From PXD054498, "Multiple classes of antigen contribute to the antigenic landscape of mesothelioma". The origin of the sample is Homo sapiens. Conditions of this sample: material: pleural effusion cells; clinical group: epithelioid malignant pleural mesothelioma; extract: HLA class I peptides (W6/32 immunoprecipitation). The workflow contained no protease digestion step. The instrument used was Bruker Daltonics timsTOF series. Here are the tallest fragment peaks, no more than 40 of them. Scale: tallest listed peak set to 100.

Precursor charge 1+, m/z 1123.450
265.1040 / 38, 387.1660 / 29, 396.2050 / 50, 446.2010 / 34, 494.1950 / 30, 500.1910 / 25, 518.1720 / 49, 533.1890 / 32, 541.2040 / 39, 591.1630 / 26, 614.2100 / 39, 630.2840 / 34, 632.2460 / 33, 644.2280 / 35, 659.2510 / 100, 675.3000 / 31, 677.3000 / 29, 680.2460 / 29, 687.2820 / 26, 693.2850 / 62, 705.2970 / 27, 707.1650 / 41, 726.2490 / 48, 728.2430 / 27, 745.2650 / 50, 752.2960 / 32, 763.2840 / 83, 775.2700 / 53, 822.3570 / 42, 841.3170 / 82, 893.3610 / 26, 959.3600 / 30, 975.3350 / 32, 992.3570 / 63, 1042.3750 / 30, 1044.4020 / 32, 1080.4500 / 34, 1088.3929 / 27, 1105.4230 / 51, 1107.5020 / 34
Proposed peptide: TEAESNMNDL
How sure: 99%
Modifications: none
Share of listed intensity explained: 26%
Backbone bonds with an ion: 5 of 9
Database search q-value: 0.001
Precursor neutral mass: 1122.443 Da
Order not shown by the fragments: T1-E2, A3-E4, S5-N6, N8-D9
Explained peaks:
ion	m/z
y6	693.2850
y8	893.3610
b6	632.2460
b7	763.2840
b9	992.3570
b5-H2O	500.1910
b7-H2O	745.2650
b9-NH3	975.3350
parent-H2O	1105.4230